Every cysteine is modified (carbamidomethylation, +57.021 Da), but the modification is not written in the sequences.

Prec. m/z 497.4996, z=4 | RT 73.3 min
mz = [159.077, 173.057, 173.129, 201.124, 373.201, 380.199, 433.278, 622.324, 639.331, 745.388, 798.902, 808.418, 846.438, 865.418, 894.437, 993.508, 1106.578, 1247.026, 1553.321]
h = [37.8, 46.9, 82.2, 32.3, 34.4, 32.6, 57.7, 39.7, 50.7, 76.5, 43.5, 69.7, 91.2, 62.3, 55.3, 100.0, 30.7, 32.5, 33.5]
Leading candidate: VTGDELEHIFTSN[-17.0265]GATGKK
Match probability: 0.35
Could also be: another sequence or form - 0.65
Observed mass: 1985.969 Da
Marked peaks: 993.508: y_10+, 846.438: y_9+, 173.129: a_2+, 745.388: y_8+, 865.418: y_16++, 433.278: y_4+, 173.057: internal GD, 798.902: y_15-H2O++, 622.324: y_12++, 159.077: internal TG, 373.201: y_8++, 201.124: b_2+, 1106.578: y_11+

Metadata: Species in the dataset: Ramazzottius varieornatus and Hypsibius exemplaris. The sample: material: storage cells; treatment: starved 48 h. Digestion was done with trypsin. Spectra from Orbitrap Exploris 480, fragmentation method HCD.